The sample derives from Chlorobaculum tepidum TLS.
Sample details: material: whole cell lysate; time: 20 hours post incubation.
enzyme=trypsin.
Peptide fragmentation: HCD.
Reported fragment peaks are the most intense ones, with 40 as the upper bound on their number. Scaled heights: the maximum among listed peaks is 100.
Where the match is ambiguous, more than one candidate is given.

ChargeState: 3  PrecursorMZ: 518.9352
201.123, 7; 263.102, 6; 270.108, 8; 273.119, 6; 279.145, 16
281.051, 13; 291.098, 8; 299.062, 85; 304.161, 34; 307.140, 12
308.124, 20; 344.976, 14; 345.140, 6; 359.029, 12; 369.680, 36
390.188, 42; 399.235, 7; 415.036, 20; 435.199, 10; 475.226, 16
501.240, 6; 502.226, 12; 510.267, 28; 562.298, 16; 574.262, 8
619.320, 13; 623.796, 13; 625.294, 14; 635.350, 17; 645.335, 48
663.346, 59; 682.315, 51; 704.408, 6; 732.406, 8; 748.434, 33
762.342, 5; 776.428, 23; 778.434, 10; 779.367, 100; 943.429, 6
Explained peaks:
- y4, 510.267
- y5, 625.294
- y6, 682.315
- y7, 779.367
- y7++, 390.188
- b3, 399.235
- b4, 562.298
- b5, 663.346
- b6, 776.428
- y7-NH3, 762.342
- b5-H2O, 645.335
- a5, 635.350
- a6, 748.434
- internal PGD, 270.108
Best match: RELYTIPGDTFSR
Match probability: 0.99
PTMs: none; Elemental formula: C69H107N19O22; Monoisotopic mass: 1553.7838 Da; Precursor error: -0.0 ppm; Cleavages seen: 7 of 12; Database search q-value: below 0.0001; Measured neutral mass: 1553.784 Da